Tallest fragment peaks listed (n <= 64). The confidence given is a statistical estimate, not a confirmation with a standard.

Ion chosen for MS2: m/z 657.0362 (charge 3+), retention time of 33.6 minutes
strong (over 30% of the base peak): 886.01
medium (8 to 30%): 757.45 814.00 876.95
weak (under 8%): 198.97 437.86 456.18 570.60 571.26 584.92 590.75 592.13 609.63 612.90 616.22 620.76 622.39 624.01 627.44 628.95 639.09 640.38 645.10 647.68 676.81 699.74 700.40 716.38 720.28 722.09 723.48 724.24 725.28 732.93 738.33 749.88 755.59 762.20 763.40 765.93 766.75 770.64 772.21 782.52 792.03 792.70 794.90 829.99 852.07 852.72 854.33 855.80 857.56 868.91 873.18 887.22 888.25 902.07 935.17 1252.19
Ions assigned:
y11^2	616.22
y13^2 +PA	699.74
y14^2 +D	757.45
y15^2 +L	814.00
y16^2 +S	857.56
y17^2 +G	886.01
b5	456.18
b17^2	854.33
y17-H2O^2	876.95
Best hit: VVGSLDPALNIGKISQDSR
Reliability: 0.99
Modifications: none | Elemental formula: C84H145N25O29 | Error: +11.6 ppm | Bond coverage: 7 of 18 | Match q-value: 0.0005 | Protein: UDP-N-acetylmuramyl-tripeptide synthetase (murE, A0A2T5IMI4) | Location: 15-33 | Measured neutral mass: 1968.087 Da

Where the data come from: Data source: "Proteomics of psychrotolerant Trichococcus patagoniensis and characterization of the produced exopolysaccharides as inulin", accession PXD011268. Derived from Trichococcus patagoniensis. The study examines cold adaptation in the psychrotolerant bacterium Trichococcus patagoniensis, which grows best at 30 °C but can grow below 0 °C and produces exopolysaccharide in the cold. Proteomes of cells grown at 0 °C and 30 °C were compared in quadruplicate cultures. Each sample was split into 4 gel slices, and the exopolysaccharide was characterised. Recorded for this sample: strain: DSM 18806T; material: cells; treatment: growth at 0 °C; extract: French press lysate, in-gel tryptic digest; fraction: gel slice c. The sample was digested using trypsin. Instrument: LTQ Orbitrap, CID. Fragments were measured at unit resolution, so match them within 0.5 m/z.